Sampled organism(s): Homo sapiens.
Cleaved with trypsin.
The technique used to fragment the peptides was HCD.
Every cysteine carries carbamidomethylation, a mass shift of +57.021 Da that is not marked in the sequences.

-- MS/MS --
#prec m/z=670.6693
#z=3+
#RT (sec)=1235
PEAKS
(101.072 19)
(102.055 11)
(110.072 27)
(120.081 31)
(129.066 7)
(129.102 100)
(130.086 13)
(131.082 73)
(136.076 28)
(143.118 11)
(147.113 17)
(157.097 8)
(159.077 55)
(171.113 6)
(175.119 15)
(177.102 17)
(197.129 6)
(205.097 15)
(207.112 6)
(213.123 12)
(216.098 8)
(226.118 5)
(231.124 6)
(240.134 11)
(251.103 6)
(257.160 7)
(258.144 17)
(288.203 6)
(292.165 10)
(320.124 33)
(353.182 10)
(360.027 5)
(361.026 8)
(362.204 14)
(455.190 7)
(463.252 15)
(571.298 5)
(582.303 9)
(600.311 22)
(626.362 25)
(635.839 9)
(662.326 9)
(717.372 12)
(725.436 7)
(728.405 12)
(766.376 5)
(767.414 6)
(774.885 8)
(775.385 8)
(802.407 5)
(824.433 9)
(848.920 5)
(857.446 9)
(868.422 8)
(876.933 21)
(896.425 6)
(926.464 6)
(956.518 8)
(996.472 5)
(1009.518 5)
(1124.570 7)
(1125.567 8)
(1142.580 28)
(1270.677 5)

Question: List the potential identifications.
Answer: SAVGFDYKGEVEKHTSQK
Reliability: 99%
Lower-ranked matches: none in contention

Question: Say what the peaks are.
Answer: y1-H2O 129.102, a2 131.082, b2 159.077, int. GFD 320.124, imm(F) 120.081, y10 1142.580, imm(Y) 136.076, imm(H) 110.072, y5 600.311, y15(2+) 876.933, imm(Q) 101.072, y1 147.113, b3 258.144, int. GF-CO 177.102, y4 463.252, int. GF 205.097, y3 362.204, y1-NH3 130.086, y6 728.405, y12(2+) 717.372, b3-H2O 240.134, imm(E) 102.055, int. AV-CO 143.118, int. YK 292.165, y5-H2O 582.303, y11(2+) 635.839, y7 857.446, b8 868.422, y8 956.518, y13(2+) isotope 775.385, int. VG 157.097, y13(2+) 774.885, int. SQ 216.098, y10-H2O isotope 1125.567, y2-H2O 257.160, y10-H2O 1124.570, y16(2+) 926.464, int. AV 171.113, y11 1270.677, y13-NH3(2+) 766.376

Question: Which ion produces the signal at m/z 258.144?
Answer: m/z 258.144 is b3: the first 3 residues (SAV), charge 1+.

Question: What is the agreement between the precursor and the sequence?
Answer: The error is +0.3 ppm, given a calculated m/z of 670.6691.

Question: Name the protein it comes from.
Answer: Hematopoietic lineage cell-specific protein (HCLS1, P14317), residues 134 to 151.

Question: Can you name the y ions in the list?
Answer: y1, y3, y4, y5, y6, y7, y8, y10, y11, y12, y13, y15 and y16.